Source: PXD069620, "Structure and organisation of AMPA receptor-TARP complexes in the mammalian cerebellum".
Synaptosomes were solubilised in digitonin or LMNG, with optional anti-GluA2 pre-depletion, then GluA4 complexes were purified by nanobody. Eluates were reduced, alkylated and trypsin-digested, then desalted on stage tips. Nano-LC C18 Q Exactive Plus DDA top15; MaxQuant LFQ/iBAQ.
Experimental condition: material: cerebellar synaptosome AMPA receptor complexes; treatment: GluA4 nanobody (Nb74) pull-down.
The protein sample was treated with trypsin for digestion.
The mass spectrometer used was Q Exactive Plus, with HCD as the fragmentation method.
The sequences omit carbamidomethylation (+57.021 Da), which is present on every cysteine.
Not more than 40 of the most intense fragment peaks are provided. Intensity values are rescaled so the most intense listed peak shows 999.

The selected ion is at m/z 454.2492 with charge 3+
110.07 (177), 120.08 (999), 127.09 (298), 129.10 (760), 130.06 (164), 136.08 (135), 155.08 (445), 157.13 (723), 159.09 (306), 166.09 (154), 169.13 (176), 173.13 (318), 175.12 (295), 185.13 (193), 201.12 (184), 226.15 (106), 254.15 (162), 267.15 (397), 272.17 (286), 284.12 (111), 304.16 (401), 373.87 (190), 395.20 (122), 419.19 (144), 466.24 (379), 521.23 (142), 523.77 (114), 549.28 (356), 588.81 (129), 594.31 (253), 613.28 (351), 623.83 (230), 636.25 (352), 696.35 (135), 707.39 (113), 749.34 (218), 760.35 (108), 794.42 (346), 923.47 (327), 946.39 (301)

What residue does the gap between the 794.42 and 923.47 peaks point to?
The step is 129.05; glutamate (E) has residue mass 129.04 and matches it.

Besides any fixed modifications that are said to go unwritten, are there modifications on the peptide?
No, nothing to report.

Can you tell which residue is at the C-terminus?
Residue: arginine (R).

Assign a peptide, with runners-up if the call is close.
ALGPVESLQGHPR - 99%

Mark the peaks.
y1+ = 175.12, y2+ = 272.17, y5+ = 594.31, y6+ = 707.39, y7+ = 794.42, y8+ = 923.47, y10+++ = 373.87, y11++ = 588.81, b2+ = 185.13, a2+ = 157.13, internal GPV = 254.15, imm H = 110.07